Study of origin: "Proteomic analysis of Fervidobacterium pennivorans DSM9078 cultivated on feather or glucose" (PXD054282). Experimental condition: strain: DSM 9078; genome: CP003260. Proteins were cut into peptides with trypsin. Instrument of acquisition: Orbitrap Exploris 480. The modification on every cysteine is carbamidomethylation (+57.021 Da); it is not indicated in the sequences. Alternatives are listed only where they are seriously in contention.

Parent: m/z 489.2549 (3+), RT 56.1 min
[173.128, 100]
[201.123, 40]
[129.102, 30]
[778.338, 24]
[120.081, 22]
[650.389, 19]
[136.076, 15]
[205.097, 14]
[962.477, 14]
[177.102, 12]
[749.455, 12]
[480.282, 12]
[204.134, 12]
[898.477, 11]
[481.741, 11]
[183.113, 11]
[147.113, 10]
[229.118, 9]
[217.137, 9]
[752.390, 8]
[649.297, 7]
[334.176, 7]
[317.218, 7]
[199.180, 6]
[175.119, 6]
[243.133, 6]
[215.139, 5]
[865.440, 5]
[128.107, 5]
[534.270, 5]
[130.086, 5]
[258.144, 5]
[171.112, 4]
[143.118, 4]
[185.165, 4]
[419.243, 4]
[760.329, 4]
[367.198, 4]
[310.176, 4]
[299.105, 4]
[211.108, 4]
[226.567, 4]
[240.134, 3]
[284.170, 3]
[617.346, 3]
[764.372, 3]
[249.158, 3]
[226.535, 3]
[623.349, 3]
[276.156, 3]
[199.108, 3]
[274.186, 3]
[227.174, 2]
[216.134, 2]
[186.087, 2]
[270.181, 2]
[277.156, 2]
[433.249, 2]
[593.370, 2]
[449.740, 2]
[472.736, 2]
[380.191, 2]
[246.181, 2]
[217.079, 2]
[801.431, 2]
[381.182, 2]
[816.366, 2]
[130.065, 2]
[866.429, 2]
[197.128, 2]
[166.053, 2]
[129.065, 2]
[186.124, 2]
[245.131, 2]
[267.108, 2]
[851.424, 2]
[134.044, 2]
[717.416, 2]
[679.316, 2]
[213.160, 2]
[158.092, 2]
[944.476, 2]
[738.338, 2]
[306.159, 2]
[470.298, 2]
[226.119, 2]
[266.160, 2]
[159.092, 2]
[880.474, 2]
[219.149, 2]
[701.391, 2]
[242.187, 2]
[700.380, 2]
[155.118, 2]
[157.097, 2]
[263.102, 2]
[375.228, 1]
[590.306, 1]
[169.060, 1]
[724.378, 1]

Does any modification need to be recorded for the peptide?
Yes. Modification(s): oxidation on M8.

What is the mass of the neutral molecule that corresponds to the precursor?
Subtract 1.00728 from the m/z and multiply the result by 3: 1464.743 Da.

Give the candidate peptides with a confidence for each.
SIGFVPTM(ox)GYLHK, 99%

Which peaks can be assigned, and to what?
147.113 → y1
284.170 → y2
617.346 → y5
764.372 → y6
962.477 → y8
481.741 → y8++
201.123 → b2
258.144 → b3
129.102 → y1-H2O
130.086 → y1-NH3
266.160 → y2-H2O
700.380 → y6-CH4SO
898.477 → y8-CH4SO
449.740 → y8-CH4SO++
472.736 → y8-H2O++
183.113 → b2-H2O
240.134 → b3-H2O
173.128 → a2
143.118 → int(IG-CO)
171.112 → int(IG)
177.102 → int(GF-CO)
197.128 → int(VP)
199.108 → int(PT)
205.097 → int(GF)
249.158 → int(YL-CO)
277.156 → int(YL)
334.176 → int(GYL)
120.081 → immonium F
136.076 → immonium Y